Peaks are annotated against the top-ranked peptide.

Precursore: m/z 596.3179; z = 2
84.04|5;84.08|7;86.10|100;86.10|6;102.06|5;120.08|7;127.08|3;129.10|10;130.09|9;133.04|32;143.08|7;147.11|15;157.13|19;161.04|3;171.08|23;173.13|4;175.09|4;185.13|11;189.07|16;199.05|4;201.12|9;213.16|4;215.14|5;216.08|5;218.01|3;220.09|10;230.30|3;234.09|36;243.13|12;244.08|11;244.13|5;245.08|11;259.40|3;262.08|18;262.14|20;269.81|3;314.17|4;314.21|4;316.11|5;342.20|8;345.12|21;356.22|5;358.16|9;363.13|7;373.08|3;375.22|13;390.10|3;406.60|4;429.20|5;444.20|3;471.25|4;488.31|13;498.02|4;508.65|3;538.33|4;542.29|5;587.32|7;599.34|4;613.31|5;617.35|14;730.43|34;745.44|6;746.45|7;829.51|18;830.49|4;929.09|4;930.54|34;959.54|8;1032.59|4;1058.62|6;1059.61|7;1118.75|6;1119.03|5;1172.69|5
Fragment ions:
  86.10 L/I immonium
  234.09 a2
  730.43 y6
  930.54 y8
  133.04 a1
  345.12 b3-H2O
  262.14 y2
  262.08 b2
  829.51 y7
  147.11 y1
  617.35 y5
  488.31 y4
  375.22 y3
  243.13 int(LE)
  244.08 b2-H2O
  129.10 y1-H2O
  130.09 y1-NH3
  201.12 int(TV)
  342.20 int(VLE)
  363.13 b3
  84.08 K-NH3 immonium
  587.32 prec-H2O++
  102.06 E immonium
  356.22 int(LEL)
  215.14 int(LE-CO)
  84.04 E-H2O immonium
  244.13 y2-H2O
  173.13 int(TV-CO)
  213.16 int(VL)
  599.34 y5-H2O
  314.21 int(TVL)
  471.25 int(ELLD)
  444.20 b4-H2O
Suggested sequence: C(cam)TTVLELLDK (0.99)
Calculated mass: 1190.6217 Da | Explained intensity: 66% | Taxon: Homo sapiens | Specificity: one end was not made by the enzyme | Order not fixed by the main ion series: C1-T2

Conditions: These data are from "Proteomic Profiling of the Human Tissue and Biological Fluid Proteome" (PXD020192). Organism(s): Homo sapiens. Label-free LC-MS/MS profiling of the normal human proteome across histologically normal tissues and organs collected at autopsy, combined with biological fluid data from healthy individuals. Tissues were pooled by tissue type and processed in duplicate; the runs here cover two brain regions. Conditions of this sample: material: frontal cortex; clinical group: normal. Digestion: trypsin. Note that the data were acquired on Q Exactive HF with HCD fragmentation.